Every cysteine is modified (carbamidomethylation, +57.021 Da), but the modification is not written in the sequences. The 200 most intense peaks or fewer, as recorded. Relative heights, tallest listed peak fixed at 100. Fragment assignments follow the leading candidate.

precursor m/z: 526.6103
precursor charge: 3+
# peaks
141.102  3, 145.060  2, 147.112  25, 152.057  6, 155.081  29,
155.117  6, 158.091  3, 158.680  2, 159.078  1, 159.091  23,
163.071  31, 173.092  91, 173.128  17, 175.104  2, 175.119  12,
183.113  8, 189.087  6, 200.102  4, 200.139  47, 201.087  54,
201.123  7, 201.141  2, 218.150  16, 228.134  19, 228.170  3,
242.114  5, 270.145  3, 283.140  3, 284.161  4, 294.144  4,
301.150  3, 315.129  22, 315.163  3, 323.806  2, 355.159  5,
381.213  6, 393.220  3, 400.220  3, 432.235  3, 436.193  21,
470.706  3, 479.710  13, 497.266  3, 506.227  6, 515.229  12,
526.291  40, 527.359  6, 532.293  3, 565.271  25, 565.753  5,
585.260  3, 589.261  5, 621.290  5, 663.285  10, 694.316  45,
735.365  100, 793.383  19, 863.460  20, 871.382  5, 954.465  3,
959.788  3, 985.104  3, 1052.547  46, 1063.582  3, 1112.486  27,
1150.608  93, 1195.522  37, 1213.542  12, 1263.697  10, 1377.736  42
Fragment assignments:
| m/z | ion |
|---|---|
| 147.112 | y1 |
| 218.150 | y2 |
| 381.213 | y3 |
| 735.365 | y6 |
| 863.460 | y7 |
| 432.235 | y7^2+ |
| 1063.582 | y9 |
| 532.293 | y9^2+ |
| 1150.608 | y10 |
| 1263.697 | y11 |
| 1377.736 | y12 |
| 201.087 | b2 |
| 315.129 | b3 |
| 200.139 | y2-H2O |
| 201.123 | y2-NH3 |
| 621.290 | y5-NH3 |
| 173.092 | a2 |
| 189.087 | int(ST) |
| 228.134 | int(NI) |
| 228.170 | int(VK) |
| 355.159 | int(PEQ) |
| 589.261 | int(PEQYA) |
| 201.141 | y2-H2O 13C |
Putative IDs:
  AENISTVKPEQYAK	firm, 99%
Mods: none
Elemental formula: C69H112N18O24
Calculated mass: 1576.8097 Da
Share of listed intensity explained: 53%
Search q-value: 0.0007
Protein match: 1-phosphatidylinositol-5-phosphate 4-kinase (ppk-2, Q9BL73)
Position in protein: 377-390
Peptide ends: one end was not made by the enzyme
Order not shown by the fragments: A1-E2, T6-V7, P9-Q11

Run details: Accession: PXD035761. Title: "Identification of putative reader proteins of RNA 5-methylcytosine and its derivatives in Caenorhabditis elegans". The sample derives from Caenorhabditis elegans. RNA pulldown study to find proteins that read 5-methylcytosine (m5C) and its oxidised derivatives (hm5C, hm5Cm, f5C) in C. elegans. Biotinylated RNA baits carrying modified cytosines in single-strand, double-strand and loop contexts were incubated with whole-worm lysates from gravid adults, with beads-only and unmodified-C baits as controls, in biological triplicate. Whole-worm lysate pulldown with biotinylated modified RNA baits; TCEP reduction, iodoacetamide alkylation, Lys-C/trypsin digestion, C18 desalting; nano RP-LC (50 cm EASY-Spray C18, 4 h gradient) on Q Exactive, DDA top-15 HCD; MaxQuant, iBAQ. Experimental condition: material: whole worm lysate, RNA bait pulldown; time: gravid adult; medium: NGM plates with E. coli HB101. Digest: trypsin. Data acquired on Q Exactive. Note that fragments of known charge are reported as if singly charged.